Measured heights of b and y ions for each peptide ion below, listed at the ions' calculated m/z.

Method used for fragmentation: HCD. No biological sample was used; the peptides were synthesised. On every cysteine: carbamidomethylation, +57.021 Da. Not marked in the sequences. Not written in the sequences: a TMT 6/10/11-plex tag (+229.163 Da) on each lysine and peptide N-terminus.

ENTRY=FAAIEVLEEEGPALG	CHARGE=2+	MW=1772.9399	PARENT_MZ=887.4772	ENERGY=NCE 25
Mass, I(rel), Annotation
189.123, 0.070, y2
260.160, 0.020, y3
357.213, 0.640, y4
377.239, 0.040, b1
414.235, 0.380, y5
448.276, 0.050, b2
519.313, 0.080, b3
543.277, 0.090, y6
632.397, 0.220, b4
672.320, 0.070, y7
761.440, 0.360, b5
801.362, 0.020, y8
860.508, 1.000, b6
914.447, 0.020, y9
973.592, 0.930, b7
1102.635, 0.760, b8
1231.677, 0.470, b9
1360.720, 0.720, b10
1417.741, 0.800, b11
1585.831, 0.020, b13

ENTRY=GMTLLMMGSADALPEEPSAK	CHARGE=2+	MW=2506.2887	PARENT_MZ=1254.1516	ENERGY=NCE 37
Mass, I(rel), Annotation
287.192, 0.090, b1
376.276, 0.330, y1
418.232, 0.140, b2
447.313, 0.150, y2
519.280, 0.360, b3
534.345, 0.050, y3
631.398, 1.000, y4
632.364, 0.630, b4
745.448, 0.660, b5
760.440, 0.150, y5
876.488, 0.440, b6
889.483, 0.020, y6
986.536, 0.650, y7
1007.529, 0.160, b7
1064.550, 0.090, b8
1099.620, 0.060, y8
1151.582, 0.070, b9
1170.657, 0.070, y9
1222.620, 0.040, b10
1285.684, 0.030, y10
1337.646, 0.160, b11
1356.721, 0.020, y11
1408.684, 0.100, b12
1500.774, 0.020, y13
1521.768, 0.060, b13

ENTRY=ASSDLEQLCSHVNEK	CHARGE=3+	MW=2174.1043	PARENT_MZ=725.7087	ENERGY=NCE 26
Mass, I(rel), Annotation
301.207, 0.090, b1
376.276, 0.400, y1
428.248, 0.330, y5²⁺
471.764, 0.250, y6²⁺
505.318, 0.130, y2
551.779, 0.290, y7²⁺
590.298, 0.290, b4
608.321, 0.160, y8²⁺
619.361, 1.000, y3
672.351, 0.200, y9²⁺
703.382, 0.240, b5
718.430, 0.630, y4
729.348, 0.750, b11²⁺
736.872, 0.070, y10²⁺
778.882, 0.680, b12²⁺
793.414, 0.300, y11²⁺
832.425, 0.270, b6
835.904, 0.180, b13²⁺
855.489, 0.260, y5
900.425, 0.190, b14²⁺
942.521, 0.190, y6
960.484, 0.320, b7
1073.568, 0.180, b8
1102.551, 0.180, y7
1233.598, 0.100, b9
1320.630, 0.160, b10

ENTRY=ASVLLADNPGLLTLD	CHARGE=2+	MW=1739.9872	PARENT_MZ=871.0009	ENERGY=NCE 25
Mass, I(rel), Annotation
247.129, 0.101, y2
348.177, 0.101, y3
461.261, 0.101, y4
487.308, 0.058, b3
600.392, 0.159, b4
713.476, 0.217, b5
728.419, 0.246, y7
784.513, 0.174, b6
842.462, 0.087, y8
899.540, 0.275, b7
1013.583, 1.000, b8
1167.657, 0.145, b10
1280.741, 0.159, b11
1393.825, 0.145, b12

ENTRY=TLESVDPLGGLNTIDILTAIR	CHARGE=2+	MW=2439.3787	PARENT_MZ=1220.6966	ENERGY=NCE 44
Mass, I(rel), Annotation
175.119, 0.460, y1
288.203, 0.090, y2
331.218, 0.930, b1
359.240, 0.120, y3
444.302, 0.440, b2
460.288, 0.100, y4
573.345, 0.870, b3
660.377, 0.590, b4
686.456, 1.000, y6
759.445, 0.160, b5
801.483, 0.120, y7
874.472, 0.900, b6
914.567, 0.040, y8
971.525, 0.050, b7
1015.615, 0.040, y9
1084.609, 0.070, b8
1129.658, 0.050, y10
1141.630, 0.050, b9
1198.652, 0.100, b10
1299.763, 0.060, y12
1356.785, 0.110, y13
1566.921, 0.470, y15

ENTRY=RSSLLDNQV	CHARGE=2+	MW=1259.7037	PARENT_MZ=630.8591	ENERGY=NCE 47
Mass, I(rel), Annotation
118.086, 0.130, y1
337.213, 0.200, b4²⁺
386.271, 0.160, b1
393.755, 0.160, b5²⁺
451.269, 1.000, b6²⁺
473.303, 0.060, b2
508.290, 0.180, b7²⁺
560.335, 0.150, b3
673.419, 0.240, b4
786.503, 0.080, b5
901.530, 0.290, b6
1015.573, 0.070, b7

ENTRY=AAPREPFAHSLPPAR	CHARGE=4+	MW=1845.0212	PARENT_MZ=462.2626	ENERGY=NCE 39
Mass, I(rel), Annotation
172.108, 0.020, y3²⁺
175.119, 0.420, y1
220.634, 0.120, y4²⁺
246.156, 0.050, y2
301.207, 0.090, b1
313.203, 0.090, b4²⁺
343.209, 0.370, y3
372.244, 0.200, b2
377.724, 0.160, b5²⁺
402.891, 0.020, b9³⁺
426.250, 0.120, b6²⁺
431.902, 0.060, b10³⁺
440.262, 0.770, y4
498.275, 0.020, y9²⁺
499.785, 0.460, b7²⁺
535.303, 1.000, b8²⁺
553.346, 0.100, y5
603.833, 0.100, b9²⁺
640.378, 0.180, y6
647.349, 0.030, b10²⁺
754.441, 0.020, b5
777.437, 0.020, y7
998.562, 0.050, b7
1069.599, 0.050, b8

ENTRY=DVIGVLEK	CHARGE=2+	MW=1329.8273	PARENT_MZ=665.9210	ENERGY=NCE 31
Mass, I(rel), Annotation
345.197, 1.000, b1
376.276, 0.470, y1
444.266, 0.600, b2
505.318, 0.270, y2
557.350, 0.580, b3
614.371, 0.220, b4
618.402, 0.430, y3
713.440, 0.470, b5
717.471, 0.140, y4
774.492, 0.820, y5
826.524, 0.200, b6
887.576, 0.580, y6
955.566, 0.300, b7
986.645, 0.670, y7